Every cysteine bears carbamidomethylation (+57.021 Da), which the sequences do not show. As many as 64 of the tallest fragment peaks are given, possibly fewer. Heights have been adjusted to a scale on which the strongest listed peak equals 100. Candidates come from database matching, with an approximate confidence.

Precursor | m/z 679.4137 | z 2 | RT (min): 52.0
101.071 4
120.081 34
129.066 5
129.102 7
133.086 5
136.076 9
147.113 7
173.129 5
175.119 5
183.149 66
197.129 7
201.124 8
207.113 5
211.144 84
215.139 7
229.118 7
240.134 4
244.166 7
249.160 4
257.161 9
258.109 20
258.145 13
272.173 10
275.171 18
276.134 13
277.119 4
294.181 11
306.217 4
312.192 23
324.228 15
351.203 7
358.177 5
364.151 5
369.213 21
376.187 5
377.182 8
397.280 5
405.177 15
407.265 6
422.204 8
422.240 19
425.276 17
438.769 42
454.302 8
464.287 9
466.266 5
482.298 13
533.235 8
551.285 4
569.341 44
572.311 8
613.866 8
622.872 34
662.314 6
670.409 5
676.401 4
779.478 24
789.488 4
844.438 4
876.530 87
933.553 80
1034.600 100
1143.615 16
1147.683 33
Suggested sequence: LPITGPPIPSLPR
Probability: 0.99
Runners-up: none
Modified residues: none
Precursor mass error: -0.1 ppm
Matched intensity: 73%
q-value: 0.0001
Species: Synechocystis sp.
Order not shown by the fragments: P9-L11
Marked peaks:
101.071 4 ?
120.081 34 ?
129.066 5 ?
129.102 7 ?
133.086 5 ?
136.076 9 ?
147.113 7 ?
173.129 5 internal SL-CO
175.119 5 y1
183.149 66 a2
197.129 7 internal IT-H2O
201.124 8 internal SL
207.113 5 ?
211.144 84 b2
215.139 7 internal IT
229.118 7 ?
240.134 4 ?
244.166 7 ?
249.160 4 ?
257.161 9 ?
258.109 20 ?
258.145 13 ?
272.173 10 y2
275.171 18 ?
276.134 13 ?
277.119 4 ?
294.181 11 internal PIT-H2O
306.217 4 b3-H2O
312.192 23 internal PIT
324.228 15 b3
351.203 7 ?
358.177 5 ?
364.151 5 ?
369.213 21 internal PITG
376.187 5 ?
377.182 8 ?
397.280 5 a4
405.177 15 ?
407.265 6 b4-H2O
422.204 8 ?
422.240 19 ?
425.276 17 b4
438.769 42 y8++
454.302 8 a5
464.287 9 b5-H2O
466.266 5 internal PITGP
482.298 13 b5
533.235 8 ?
551.285 4 ?
569.341 44 y5
572.311 8 ?
613.866 8 y12-H2O++
622.872 34 y12++
662.314 6 ?
670.409 5 prec-H2O++
676.401 4 b7
779.478 24 y7
789.488 4 b8
844.438 4 ?
876.530 87 y8
933.553 80 y9
1034.600 100 y10
1143.615 16 ?
1147.683 33 y11

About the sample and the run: organism=Synechocystis sp. PCC 6803 substr. GT-I. The proteins underwent trypsin digestion. Acquired on Q Exactive HF with HCD.